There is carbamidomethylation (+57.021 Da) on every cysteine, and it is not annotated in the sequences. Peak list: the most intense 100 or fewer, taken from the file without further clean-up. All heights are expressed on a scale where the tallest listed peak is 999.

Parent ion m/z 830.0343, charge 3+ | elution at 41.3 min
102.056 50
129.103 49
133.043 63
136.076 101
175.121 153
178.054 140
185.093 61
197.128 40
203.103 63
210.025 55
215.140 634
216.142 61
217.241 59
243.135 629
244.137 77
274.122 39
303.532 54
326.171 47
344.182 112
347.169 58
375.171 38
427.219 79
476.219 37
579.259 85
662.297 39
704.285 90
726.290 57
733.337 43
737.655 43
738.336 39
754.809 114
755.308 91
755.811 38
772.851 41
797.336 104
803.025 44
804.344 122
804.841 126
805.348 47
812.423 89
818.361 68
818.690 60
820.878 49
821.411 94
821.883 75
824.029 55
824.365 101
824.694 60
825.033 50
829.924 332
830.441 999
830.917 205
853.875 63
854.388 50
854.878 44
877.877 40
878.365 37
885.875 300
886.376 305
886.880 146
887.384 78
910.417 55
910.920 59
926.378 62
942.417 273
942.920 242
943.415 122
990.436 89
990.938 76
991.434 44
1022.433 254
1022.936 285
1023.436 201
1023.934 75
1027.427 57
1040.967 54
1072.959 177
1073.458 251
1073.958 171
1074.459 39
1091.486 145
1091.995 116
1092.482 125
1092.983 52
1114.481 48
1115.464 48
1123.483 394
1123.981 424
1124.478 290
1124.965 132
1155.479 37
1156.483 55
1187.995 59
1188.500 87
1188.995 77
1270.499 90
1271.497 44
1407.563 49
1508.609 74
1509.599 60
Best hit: LETTCIYVTHDQTEAM[Oxidation]TMGDR
Confidence: 0.99
Other contenders: n/a
Modifications: oxidation on M16; Chemical formula: C101H162N28O39S3; Calculated mass: 2487.0716 Da; Precursor mass error: +3.8 ppm; Intensity explained: 74%; Observed mass: 2487.081 Da; Order not fixed by the main ion series: T17-M18, G19-D20
Identified fragments:
ion	m/z
y1	175.121
y3	347.169
y5	579.259
y6	726.290
y7	797.336
y8	926.378
y9	1027.427
y10	1155.479
y11	1270.499
y12	1407.563
y12 2+	704.285
y13	1508.609
y13 2+	754.809
y14 2+	804.344
y15 2+	885.875
y16 2+	942.417
y17 2+	1022.433
y18 2+	1072.959
y19 2+	1123.483
y20 2+	1187.995
b2	243.135
b3	344.182
y6-CH4SO	662.297
y10-CH4SO	1091.486
y15-CH4SO 2+	853.875
y16-CH4SO 2+	910.417
y17-CH4SO 2+	990.436
y19-H2O 2+	1114.481
b3-H2O	326.171
b4-H2O	427.219
b13-H2O 2+	772.851
a2	215.140
precursor-H2O 3+	824.029
precursor-NH3 3+	824.365
internal TT-H2O	185.093
internal TT	203.103
internal CI	274.122
internal TCI	375.171
internal TTCI	476.219
imm. E	102.056
imm. C(cam)	133.043
imm. Y	136.076
a2 iso1	216.142
b2 iso1	244.137
y13 2+ iso1	755.308
y13 2+ iso2	755.811
y14 2+ iso1	804.841
y14 2+ iso2	805.348
precursor-NH3 3+ iso1	824.694
precursor-NH3 3+ iso2	825.033
y15 2+ iso1	886.376
y15 2+ iso2	886.880
y15 2+ iso3	887.384
y16-CH4SO 2+ iso1	910.920
y16 2+ iso1	942.920
y16 2+ iso2	943.415
y17-CH4SO 2+ iso1	990.938
y17-CH4SO 2+ iso2	991.434
y17 2+ iso1	1022.936
y17 2+ iso2	1023.436
y17 2+ iso3	1023.934
y18 2+ iso1	1073.458
y18 2+ iso2	1073.958
y18 2+ iso3	1074.459
y10-CH4SO iso1	1092.482
y19 2+ iso1	1123.981
y19 2+ iso2	1124.478
y20 2+ iso1	1188.500
y20 2+ iso2	1188.995
y11 iso1	1271.497
y13 iso1	1509.599

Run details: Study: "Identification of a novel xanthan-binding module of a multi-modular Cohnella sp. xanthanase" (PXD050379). The sample was prepared from Cohnella sp. Sample details: strain: 56 VKM B-36720; genome: JAZDQE000000000; material: culture supernatant (secretome); extract: in-gel tryptic digest. Digestion was done with trypsin. Note that the data were acquired on Q Exactive HF with HCD fragmentation.